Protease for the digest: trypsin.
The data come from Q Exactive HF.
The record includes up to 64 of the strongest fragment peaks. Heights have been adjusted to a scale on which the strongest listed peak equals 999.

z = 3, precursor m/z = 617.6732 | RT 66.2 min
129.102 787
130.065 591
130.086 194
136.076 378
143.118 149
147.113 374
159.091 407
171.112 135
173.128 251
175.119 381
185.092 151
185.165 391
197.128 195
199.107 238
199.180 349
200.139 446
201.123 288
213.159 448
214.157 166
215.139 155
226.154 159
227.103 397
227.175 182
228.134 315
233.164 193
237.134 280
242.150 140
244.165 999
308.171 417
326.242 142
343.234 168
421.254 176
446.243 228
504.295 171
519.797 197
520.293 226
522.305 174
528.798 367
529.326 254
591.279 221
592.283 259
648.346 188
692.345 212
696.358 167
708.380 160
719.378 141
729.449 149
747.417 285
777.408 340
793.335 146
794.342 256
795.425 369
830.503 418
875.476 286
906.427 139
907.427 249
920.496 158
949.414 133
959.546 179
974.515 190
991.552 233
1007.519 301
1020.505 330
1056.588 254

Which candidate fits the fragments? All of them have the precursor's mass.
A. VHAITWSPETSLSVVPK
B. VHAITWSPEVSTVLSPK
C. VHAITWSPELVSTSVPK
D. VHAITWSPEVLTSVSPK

Choose A, VHAITWSPETSLSVVPK. The matched b and y ions number 15 for A, 12 for B, 13 for C and 12 for D.

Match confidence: 0.99
Peak assignments: 147.113 is y1, 244.165 is y2, 343.234 is y3, 529.326 is y5, 729.449 is y7, 830.503 is y8, 959.546 is y9, 1056.588 is y10, 528.798 is y10++, 237.134 is b2, 308.171 is b3, 421.254 is b4, 522.305 is b5, 708.380 is b6, 795.425 is b7, 129.102 is y1-H2O, 130.086 is y1-NH3, 226.154 is y2-H2O, 519.797 is y10-H2O++, 520.293 is y10-NH3++, 504.295 is b5-H2O, 777.408 is b7-H2O, 696.358 is b13-H2O++, 159.091 is immonium W